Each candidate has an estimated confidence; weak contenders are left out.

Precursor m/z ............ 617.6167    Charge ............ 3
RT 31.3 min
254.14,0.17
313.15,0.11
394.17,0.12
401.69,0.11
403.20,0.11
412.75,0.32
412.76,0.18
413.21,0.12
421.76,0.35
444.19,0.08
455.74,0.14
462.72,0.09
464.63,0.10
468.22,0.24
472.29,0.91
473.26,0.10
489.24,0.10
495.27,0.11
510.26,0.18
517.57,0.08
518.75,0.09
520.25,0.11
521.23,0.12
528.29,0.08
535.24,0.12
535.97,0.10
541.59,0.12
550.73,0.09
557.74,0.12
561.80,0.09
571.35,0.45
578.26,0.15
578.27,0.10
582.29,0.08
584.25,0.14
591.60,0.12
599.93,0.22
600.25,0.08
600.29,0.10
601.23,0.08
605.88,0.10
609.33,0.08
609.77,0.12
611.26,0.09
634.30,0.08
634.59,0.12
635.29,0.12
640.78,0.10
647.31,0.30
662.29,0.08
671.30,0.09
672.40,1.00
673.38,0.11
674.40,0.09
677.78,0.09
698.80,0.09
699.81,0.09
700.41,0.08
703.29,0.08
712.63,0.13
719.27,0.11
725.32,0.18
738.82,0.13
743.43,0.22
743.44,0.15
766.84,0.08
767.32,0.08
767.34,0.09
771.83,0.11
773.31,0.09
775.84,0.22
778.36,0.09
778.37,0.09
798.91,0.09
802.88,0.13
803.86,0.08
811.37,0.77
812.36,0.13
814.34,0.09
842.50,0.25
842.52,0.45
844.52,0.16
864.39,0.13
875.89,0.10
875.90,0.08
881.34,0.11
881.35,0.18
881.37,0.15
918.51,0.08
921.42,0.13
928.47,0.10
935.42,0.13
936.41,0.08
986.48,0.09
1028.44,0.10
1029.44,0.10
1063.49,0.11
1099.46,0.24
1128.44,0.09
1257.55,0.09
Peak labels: 510.26 is y4 | 647.31 is y5 | 778.36 is y6 | 881.37 is y7 | 1028.44 is y8 | 1099.46 is y9 | 725.32 is y13++ | 775.84 is y14++ | 811.37 is y15++ | 671.30 is b13++ | 766.84 is y14-H2O++ | 767.34 is y14-NH3++ | 578.27 is b6-H2O | 635.29 is b7-H2O | 403.20 is b9-H2O++ | 662.29 is b13-H2O++ | 1029.44 is y8 13C
First choice: TQATGHGVAFCMHEYAK
Posterior probability: 99%
Mods: none
Monoisotopic mass: 1849.8240 Da
Precursor error: +2.3 ppm
Share of listed intensity explained: 20%
From protein: Glutamate dehydrogenase (NEF87_004432, A0ABY6HZ48)
Taxon: Candidatus Lokiarchaeum
Precursor neutral mass: 1849.828 Da
Residues the ladder does not order: T1-Q2, G5-V8, E14-K17

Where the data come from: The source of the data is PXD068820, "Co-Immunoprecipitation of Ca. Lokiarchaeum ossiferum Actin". Biological source: Candidatus Lokiarchaeum ossiferum. Conditions of this sample: material: formaldehyde-crosslinked cell lysate; treatment: anti-Lokiactin antibody pull-down; extract: immunoprecipitation, on-bead digest. Cleaved with trypsin. The peptides were measured on timsTOF HT.